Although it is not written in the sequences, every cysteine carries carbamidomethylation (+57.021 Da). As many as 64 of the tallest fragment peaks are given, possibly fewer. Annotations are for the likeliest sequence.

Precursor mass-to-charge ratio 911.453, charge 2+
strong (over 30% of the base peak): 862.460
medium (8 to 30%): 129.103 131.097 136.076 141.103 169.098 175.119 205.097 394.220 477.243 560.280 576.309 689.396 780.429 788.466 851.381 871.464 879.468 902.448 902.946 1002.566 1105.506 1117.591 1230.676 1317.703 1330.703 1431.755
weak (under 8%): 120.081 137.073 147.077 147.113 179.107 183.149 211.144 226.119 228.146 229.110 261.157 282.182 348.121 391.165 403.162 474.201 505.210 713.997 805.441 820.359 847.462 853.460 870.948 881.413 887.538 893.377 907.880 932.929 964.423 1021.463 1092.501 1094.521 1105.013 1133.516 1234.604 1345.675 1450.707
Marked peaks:
* 175.119 = y1+ +R
* 477.243 = y5+
* 576.309 = y6+ +V
* 689.396 = y7+ +L
* 788.466 = y8+ +V
* 887.538 = y9+ +V
* 1002.566 = y10+ +D
* 1117.591 = y11+ +D
* 1230.676 = y12+ +I
* 1317.703 = y13+ +S
* 1431.755 = y14+ +N
* 780.429 = y15++ +K
* 391.165 = b3+ +M[Oxidation]DK
* 505.210 = b4+ +N
* 820.359 = b7+ +SID
* 1133.516 = b10+ +DVV
* 1345.675 = b12+ +LV
* 879.468 = prec-CH4SO++
* 902.448 = prec-H2O++
* 902.946 = prec-NH3++
Rank 1: M[Oxidation]DKNSIDDVVLVGGSTR
Assignment confidence: near certain, 99%
Modifications: oxidation on M1
Molecular formula: C74H128N22O29S
Monoisotopic mass: 1820.8938 Da
Intensity explained: 33%
Backbone bonds with an ion: 12 of 16
Protein match: Heat shock 70 kDa protein 3 (HSP70-3, O65719)
Protein's organism: Arabidopsis thaliana
Order taken from the database: M1-D2, G13-T16

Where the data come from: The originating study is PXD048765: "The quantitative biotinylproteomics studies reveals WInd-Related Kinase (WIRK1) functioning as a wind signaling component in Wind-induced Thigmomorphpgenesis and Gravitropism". Taxon: Arabidopsis thaliana. Recorded for this sample: material: aerial parts; treatment: wind 4 m/s for 5 min; genotype: MKK1-TurboID transgenic. Spectra from Orbitrap Fusion Lumos.